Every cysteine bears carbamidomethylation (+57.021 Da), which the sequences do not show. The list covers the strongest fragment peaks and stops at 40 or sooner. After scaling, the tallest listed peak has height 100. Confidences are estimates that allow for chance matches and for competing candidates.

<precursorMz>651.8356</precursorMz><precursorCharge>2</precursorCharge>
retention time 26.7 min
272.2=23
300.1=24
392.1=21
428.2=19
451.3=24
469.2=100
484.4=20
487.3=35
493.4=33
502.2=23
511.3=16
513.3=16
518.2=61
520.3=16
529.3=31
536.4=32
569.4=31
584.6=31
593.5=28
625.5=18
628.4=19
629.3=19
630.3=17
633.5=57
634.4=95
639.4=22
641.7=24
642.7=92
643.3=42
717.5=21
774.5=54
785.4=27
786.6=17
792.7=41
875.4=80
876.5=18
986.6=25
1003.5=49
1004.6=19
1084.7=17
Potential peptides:
  WLQTGAKPSDTV (0.99)
Modified residues: none | Formula: C58H91N15O19 | Error: -3.8 ppm | Explained intensity: 50% | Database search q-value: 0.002 | From protein: Small ribosomal subunit protein bS16 (rpsP, P21474) | Protein positions: 59-70
Fragment ions:
518.2  y(5)
717.5  y(7) +AK
774.5  y(8) +G
875.4  y(9) +T
1003.5  y(10) +Q
502.2  y(10)^2
300.1  b(2) +WL
428.2  b(3) +Q
529.3  b(4) +T
785.4  b(7) +GAK
1084.7  b(10) +PSD
593.5  b(11)^2 +T
628.4  y(6)-H2O
511.3  b(4)-H2O
639.4  b(6)-H2O
272.2  a(2)
629.3  y(6)-NH3 or a(6)
642.7  precursor-H2O^2
786.6  b(7) isotope
876.5  y(9) isotope
1004.6  y(10) isotope

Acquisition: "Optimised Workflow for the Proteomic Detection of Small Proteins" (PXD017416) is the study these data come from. This sample is of Bacillus subtilis subsp. subtilis str. 168 origin. Experimental condition: strain: 168 trp+; material: cells (intracellular proteins); extract: Arg-C digest; method: LTQ Orbitrap Elite, CID. Fragmentation | CID. Low-resolution MS/MS; allow 0.5 m/z on fragment masses.